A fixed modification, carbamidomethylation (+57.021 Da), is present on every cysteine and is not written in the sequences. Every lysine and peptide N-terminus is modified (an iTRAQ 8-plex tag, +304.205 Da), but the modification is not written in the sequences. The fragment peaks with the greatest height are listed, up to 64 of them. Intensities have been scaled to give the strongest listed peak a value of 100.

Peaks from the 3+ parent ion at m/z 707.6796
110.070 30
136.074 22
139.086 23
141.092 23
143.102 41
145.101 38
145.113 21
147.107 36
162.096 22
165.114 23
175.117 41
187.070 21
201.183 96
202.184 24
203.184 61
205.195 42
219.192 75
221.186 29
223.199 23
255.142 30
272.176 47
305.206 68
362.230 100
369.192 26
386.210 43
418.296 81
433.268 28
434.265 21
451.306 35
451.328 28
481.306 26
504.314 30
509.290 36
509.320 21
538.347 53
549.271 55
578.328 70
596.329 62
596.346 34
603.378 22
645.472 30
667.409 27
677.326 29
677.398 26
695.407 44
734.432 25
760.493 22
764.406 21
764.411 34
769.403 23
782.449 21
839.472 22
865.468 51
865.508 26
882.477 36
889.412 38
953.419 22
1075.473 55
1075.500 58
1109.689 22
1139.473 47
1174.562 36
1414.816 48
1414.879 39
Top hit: GFSVSTVGEEM(ox)QYNPR [secure, 99%]
Elemental formula: C84[13C]7H141N24[15N]O31S
Precursor mass error: +0.9 ppm
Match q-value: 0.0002
Order not fixed by the main ion series: S5-V7, G8-E9, E10-M11
Assigned peaks:
- 136.074: immonium Y
- 175.117: y1
- 255.142: y2-NH3
- 272.176: y2
- 362.230: b1
- 369.192: y3-NH3
- 386.210: y3
- 481.306: a2
- 509.290: b2
- 549.271: y4
- 578.328: b3-H2O
- 596.329: b3
- 677.326: y5
- 677.398: b4-H2O
- 695.407: b4
- 764.411: b5-H2O
- 865.468: b6-H2O
- 889.412: y7-CH4SO
- 953.419: y7
- 1075.473: y9-CH4SO
- 1139.473: y9

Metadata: Derived from Arachis hypogaea. Experimental condition: run type: fraction series; material: shell; extract: high-pH reversed-phase peptide fraction; itraq channels: mixed treatment conditions. Proteins were digested with trypsin. Instrument: TripleTOF 5600.